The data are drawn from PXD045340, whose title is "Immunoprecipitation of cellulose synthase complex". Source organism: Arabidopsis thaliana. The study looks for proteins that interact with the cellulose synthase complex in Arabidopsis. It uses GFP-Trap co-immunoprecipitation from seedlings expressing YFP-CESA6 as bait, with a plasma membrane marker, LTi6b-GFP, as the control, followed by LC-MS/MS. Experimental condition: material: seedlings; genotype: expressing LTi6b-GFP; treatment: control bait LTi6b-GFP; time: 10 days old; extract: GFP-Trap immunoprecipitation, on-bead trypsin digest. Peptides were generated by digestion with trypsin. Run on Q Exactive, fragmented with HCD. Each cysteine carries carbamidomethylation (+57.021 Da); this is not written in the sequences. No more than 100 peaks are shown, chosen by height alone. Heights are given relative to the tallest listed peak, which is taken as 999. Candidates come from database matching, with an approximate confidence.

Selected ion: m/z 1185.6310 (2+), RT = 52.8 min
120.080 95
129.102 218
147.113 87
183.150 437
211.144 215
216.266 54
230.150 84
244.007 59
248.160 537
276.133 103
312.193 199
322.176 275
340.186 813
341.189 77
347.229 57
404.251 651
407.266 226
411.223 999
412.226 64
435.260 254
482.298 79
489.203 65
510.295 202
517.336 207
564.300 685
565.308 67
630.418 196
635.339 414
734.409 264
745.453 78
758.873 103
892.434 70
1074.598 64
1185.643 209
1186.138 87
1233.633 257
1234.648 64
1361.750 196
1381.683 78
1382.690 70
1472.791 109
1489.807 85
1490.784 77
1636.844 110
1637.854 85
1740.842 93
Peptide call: (pyro)-QIPIEAVFQKDEMIDIIGVTK
Est. probability: 99%
Chemical formula: C108H176N24O33S; Monoisotopic mass: 2369.2552 Da; Explained intensity: 91%; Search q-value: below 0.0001; Precursor neutral mass: 2369.247 Da
Peak labels: 147.113 -> y1, 248.160 -> y2, 347.229 -> y3, 404.251 -> y4, 517.336 -> y5, 630.418 -> y6, 745.453 -> y7, 1233.633 -> y11, 1361.750 -> y12, 1489.807 -> y13, 1636.844 -> y14, 322.176 -> b3, 435.260 -> b4, 564.300 -> b5, 635.339 -> b6, 734.409 -> b7, 1381.683 -> b12, 1740.842 -> b15, 129.102 -> y1-H2O, 230.150 -> y2-H2O, 407.266 -> a4, 1185.643 -> precursor++, 183.150 -> int IP-CO, 211.144 -> int IP, 276.133 -> int FQ, 340.186 -> int PIE, 411.223 -> int PIEA, 489.203 -> int DEMI, 510.295 -> int PIEAV, 120.080 -> F immonium, 341.189 -> int PIE M+1, 412.226 -> int PIEA M+1, 565.308 -> b5 M+1, 1186.138 -> precursor++ M+1, 1382.690 -> b12 M+1, 1637.854 -> y14 M+1